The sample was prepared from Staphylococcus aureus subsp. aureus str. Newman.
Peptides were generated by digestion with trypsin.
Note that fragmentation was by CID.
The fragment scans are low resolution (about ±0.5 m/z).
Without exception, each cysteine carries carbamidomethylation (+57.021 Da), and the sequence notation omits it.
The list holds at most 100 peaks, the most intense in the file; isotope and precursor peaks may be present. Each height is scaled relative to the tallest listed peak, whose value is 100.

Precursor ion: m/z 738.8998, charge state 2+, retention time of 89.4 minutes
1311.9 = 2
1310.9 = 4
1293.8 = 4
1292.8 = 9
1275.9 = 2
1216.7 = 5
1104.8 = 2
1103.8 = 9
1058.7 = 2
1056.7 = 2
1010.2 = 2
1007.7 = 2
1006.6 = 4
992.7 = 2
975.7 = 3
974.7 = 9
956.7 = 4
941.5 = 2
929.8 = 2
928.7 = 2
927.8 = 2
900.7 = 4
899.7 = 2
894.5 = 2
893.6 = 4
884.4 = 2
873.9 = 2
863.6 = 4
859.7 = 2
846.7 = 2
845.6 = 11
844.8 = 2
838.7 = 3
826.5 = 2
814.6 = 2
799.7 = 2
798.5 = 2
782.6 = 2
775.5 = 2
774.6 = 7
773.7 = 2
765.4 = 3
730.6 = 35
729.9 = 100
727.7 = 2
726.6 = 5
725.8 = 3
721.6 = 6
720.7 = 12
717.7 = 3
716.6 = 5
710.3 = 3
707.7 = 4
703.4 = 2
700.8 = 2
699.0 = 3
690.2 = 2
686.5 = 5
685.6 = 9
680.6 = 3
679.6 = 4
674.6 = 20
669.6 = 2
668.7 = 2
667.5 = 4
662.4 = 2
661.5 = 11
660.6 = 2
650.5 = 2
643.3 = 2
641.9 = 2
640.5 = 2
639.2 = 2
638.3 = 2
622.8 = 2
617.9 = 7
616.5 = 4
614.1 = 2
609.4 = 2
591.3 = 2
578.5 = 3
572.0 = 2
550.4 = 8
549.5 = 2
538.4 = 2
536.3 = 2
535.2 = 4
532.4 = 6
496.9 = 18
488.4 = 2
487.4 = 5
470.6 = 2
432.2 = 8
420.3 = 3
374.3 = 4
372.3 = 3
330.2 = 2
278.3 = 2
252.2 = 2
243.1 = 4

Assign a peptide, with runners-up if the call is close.
- EIIEEALEQAR[+10.0083]R[+10.0083]	high

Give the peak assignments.
243.1 (b2), 432.2 (y7(2+)), 496.9 (y8(2+)), 532.4 (y4-H2O), 550.4 (y4), 661.5 (y5-H2O), 667.5 (b6-H2O), 674.6 (y11(2+)), 679.6 (y5), 685.6 (b6), 686.5 (b6 13C), 729.9 (precursor-H2O(2+)), 774.6 (y6-H2O), 798.5 (b7), 845.6 (y7-H2O), 846.7 (y7-H2O 13C), 863.6 (y7), 974.7 (y8-H2O), 992.7 (y8), 1103.8 (y9-H2O), 1104.8 (y9-H2O 13C), 1216.7 (y10-H2O), 1292.8 (b11), 1293.8 (b11 13C)